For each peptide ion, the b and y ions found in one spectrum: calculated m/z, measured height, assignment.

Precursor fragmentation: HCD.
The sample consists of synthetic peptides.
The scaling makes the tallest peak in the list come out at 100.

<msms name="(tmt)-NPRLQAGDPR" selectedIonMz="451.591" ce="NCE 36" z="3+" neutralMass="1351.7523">
<MZ>175.119 272.172 299.187 344.213 419.758 483.788 541.301</MZ>
<ab>28 100 4 9 2 4 83</ab>
<label>"y1" "y2" "b3++" "b1" "b5++" "b7++" "b8++"</label>
</msms>

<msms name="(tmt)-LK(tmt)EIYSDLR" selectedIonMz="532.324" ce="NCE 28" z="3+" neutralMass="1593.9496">
<MZ>175.119 288.203 343.254 350.760 415.281 471.823 553.355 596.871 626.859 653.325 654.384 710.926 766.409 895.452</MZ>
<ab>10 57 2 2 11 8 5 3 4 3 100 5 2 1</ab>
<label>"y1" "y2" "b1" "b2++" "b3++" "b4++" "b5++" "b6++" "y8++" "y5" "b7++" "b8++" "y6" "y7"</label>
</msms>

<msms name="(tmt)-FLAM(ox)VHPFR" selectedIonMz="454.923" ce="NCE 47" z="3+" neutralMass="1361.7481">
<MZ>175.119 210.124 278.653 322.187 377.239 419.240 490.323 556.299 561.360 655.367 708.395</MZ>
<ab>100 4 7 20 90 94 75 10 79 3 4</ab>
<label>"y1" "y3++" "y4++" "y2" "b1" "y3" "b2" "y4" "b3" "y5" "b4"</label>
</msms>

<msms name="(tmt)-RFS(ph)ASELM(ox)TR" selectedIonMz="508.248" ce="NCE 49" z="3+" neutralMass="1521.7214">
<MZ>175.119 193.639 267.173 276.167 350.673 386.271 423.202 533.340 536.286</MZ>
<ab>100 62 10 22 4 16 3 3 3</ab>
<label>"y1" "b1++" "b2++" "y2" "b3++" "b1" "y3" "b2" "y4"</label>
</msms>

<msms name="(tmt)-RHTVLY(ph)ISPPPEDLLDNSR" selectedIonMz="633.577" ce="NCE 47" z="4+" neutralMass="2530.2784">
<MZ>175.119 262.151 312.693 362.227 376.194 386.271 418.769 427.230 459.581 491.221 523.330 540.284 596.826 604.305 640.342 717.389 723.446 832.416 836.530 961.458 1058.511 1079.560</MZ>
<ab>25 7 7 35 37 9 100 6 2 20 5 98 13 19 11 13 5 8 4 3 13 3</ab>
<label>"y1" "y2" "b3++" "b4++" "y3" "b1" "b5++" "b8+++" "b9+++" "y4" "b2" "b6++" "b7++" "y5" "b8++" "y6" "b4" "y7" "b5" "y8" "y9" "b6"</label>
</msms>

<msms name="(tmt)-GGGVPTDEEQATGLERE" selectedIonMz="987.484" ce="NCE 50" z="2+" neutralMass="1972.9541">
<MZ>148.060 287.192 304.162 344.213 401.235 433.204 500.303 546.288 603.310 698.403 704.357 775.394 813.430 903.453 942.473 1032.496 1071.516 1161.538</MZ>
<ab>4 18 21 35 100 3 58 1 4 2 1 2 12 3 3 3 2 2</ab>
<label>"y1" "b1" "y2" "b2" "b3" "y3" "b4" "y4" "y5" "b6" "y6" "y7" "b7" "y8" "b8" "y9" "b9" "y10"</label>
</msms>

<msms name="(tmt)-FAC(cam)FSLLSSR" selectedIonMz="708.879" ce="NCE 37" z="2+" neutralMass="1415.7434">
<MZ>175.119 262.151 349.183 377.239 448.276 462.267 575.351 608.306 662.383 755.375 809.452 842.407 955.491 969.482 1040.519 1068.575 1155.607 1242.639</MZ>
<ab>100 18 22 91 47 15 11 48 21 31 21 75 67 35 70 30 11 17</ab>
<label>"y1" "y2" "y3" "b1" "b2" "y4" "y5" "b3" "y6" "b4" "y7" "b5" "b6" "y8" "y9" "b7" "b8" "b9"</label>
</msms>

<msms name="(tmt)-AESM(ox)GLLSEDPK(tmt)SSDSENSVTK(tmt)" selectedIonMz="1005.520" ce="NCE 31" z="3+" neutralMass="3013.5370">
<MZ>301.207 376.276 430.250 477.323 517.282 663.424 777.467 834.423 866.963 868.975 926.489 947.507 993.541 1011.509 1034.539 1091.068 1176.121 1195.600 1278.609 1282.632</MZ>
<ab>3 5 6 5 2 2 3 3 2 100 3 3 12 8 5 3 2 2 26 3</ab>
<label>"b1" "y1" "b2" "y2" "b3" "y4" "y5" "b6" "b12++" "y12++" "y13++" "b7" "y7" "b15++" "b8" "y16++" "y18++" "y9" "b10" "y10"</label>
</msms>

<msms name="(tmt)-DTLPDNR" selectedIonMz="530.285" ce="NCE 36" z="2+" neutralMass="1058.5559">
<MZ>175.119 289.162 345.197 446.245 501.242 559.329 614.326 656.382 715.373 771.409 885.452</MZ>
<ab>18 100 11 21 5 31 1 1 11 60 3</ab>
<label>"y1" "y2" "b1" "b2" "y4" "b3" "y5" "b4" "y6" "b5" "b6"</label>
</msms>

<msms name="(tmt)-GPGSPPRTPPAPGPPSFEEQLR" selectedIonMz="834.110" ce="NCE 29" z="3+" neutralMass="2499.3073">
<MZ>175.119 287.192 288.203 416.262 439.756 441.266 490.280 503.254 528.298 545.304 551.780 587.333 622.851 628.817 664.336 671.377 674.347 699.888 722.403 748.415 761.388 811.912 821.415 840.457 878.505 908.447 913.991 938.489 978.512 987.016 1005.500 1030.532 1043.034 1059.042 1102.553 1107.063 1107.569 1159.574 1163.605 1244.695 1256.627 1327.664 1424.717 1521.770 1622.817</MZ>
<ab>63 59 14 38 60 10 47 8 73 41 44 11 100 32 3 9 5 61 3 10 55 4 10 15 6 9 19 4 56 35 33 8 45 6 25 30 95 26 42 25 85 13 21 59 12</ab>
<label>"y1" "b1" "y2" "y3" "b7++" "b3" "b8++" "y8++" "b4" "y4" "y9++" "b10++" "b11++" "y11++" "y12++" "b12++" "y5" "b13++" "b6" "b14++" "y14++" "y15++" "y6" "b16++" "b7" "y7" "b17++" "y17++" "b18++" "y18++" "y8" "y19++" "b19++" "y20++" "y9" "b20++" "y21++" "y10" "b21++" "b11" "y11" "y12" "y13" "y14" "y15"</label>
</msms>